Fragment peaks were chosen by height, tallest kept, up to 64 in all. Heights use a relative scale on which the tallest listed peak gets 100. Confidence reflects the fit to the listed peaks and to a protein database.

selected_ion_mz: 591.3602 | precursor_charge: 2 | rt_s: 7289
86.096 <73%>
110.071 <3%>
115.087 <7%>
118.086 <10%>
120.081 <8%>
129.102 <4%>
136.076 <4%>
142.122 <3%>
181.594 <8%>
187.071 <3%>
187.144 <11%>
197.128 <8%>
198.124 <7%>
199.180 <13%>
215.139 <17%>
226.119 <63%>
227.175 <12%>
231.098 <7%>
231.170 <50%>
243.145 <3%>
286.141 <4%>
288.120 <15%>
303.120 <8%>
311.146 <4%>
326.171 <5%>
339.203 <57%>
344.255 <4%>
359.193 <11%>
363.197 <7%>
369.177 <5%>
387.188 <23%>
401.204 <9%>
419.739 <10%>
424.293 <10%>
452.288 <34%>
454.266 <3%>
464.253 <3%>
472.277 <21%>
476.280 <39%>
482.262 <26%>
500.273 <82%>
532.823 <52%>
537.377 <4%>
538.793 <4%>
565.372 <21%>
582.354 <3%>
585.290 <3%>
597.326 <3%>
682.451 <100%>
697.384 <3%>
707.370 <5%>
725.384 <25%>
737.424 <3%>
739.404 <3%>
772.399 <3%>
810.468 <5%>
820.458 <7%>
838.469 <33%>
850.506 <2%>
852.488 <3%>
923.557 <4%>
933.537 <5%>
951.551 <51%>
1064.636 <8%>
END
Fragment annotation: 118.086 (y(1)+); 231.170 (y(2)+); 344.255 (y(3)+); 682.451 (y(6)+); 215.139 (b(2)+); 401.204 (b(4)+); 500.273 (b(5)+); 597.326 (b(6)+); 725.384 (b(7)+); 838.469 (b(8)+); 951.551 (b(9)+); 1064.636 (b(10)+); 197.128 (b(2)-H2O+); 326.171 (b(3)-H2O+); 482.262 (b(5)-H2O+); 707.370 (b(7)-H2O+); 820.458 (b(8)-H2O+); 933.537 (b(9)-H2O+); 187.144 (a(2)+); 472.277 (a(5)+); 697.384 (a(7)+); 810.468 (a(8)+); 923.557 (a(9)+); 582.354 (precursor-H2O++); 187.071 (int EG); 198.124 (int PQ-CO); 199.180 (int LL-CO); 226.119 (int PQ); 227.175 (int LL); 231.098 (int TE); 286.141 (int EGV); 288.120 (int TEG); 339.203 (int PQL); 387.188 (int TEGV); 452.288 (int PQLL); 565.372 (int PQLLI); 86.096 (immonium L/I)
Leading candidate: ITEGVPQLLIV (confidence 0.99)
Mods: none
Molecular formula: C55H96N12O16
Calculated mass: 1180.7067 Da
Error: -0.7 ppm
Intensity explained: 79%
Protein match: Collagen alpha-3(VI) chain (COL6A3, P12111)
Position in protein: 1128-1138
Organism: Homo sapiens
Specificity: one end was not made by the enzyme
Order taken from the database: I1-T2, E3-G4

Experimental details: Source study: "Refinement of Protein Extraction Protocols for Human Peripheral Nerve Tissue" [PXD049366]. The sample was taken from Homo sapiens. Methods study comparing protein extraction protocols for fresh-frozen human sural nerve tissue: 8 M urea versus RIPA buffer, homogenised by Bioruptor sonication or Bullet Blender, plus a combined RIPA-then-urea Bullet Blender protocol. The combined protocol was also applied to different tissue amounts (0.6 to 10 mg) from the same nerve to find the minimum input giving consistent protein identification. The sample: material: sural nerve tissue, fresh frozen; extract: RIPA buffer then 8 M urea, Bullet Blender; dose: 4700 µg tissue. The proteins underwent trypsin digestion. For these measurements the instrument was Orbitrap Eclipse and fragmentation was done by HCD.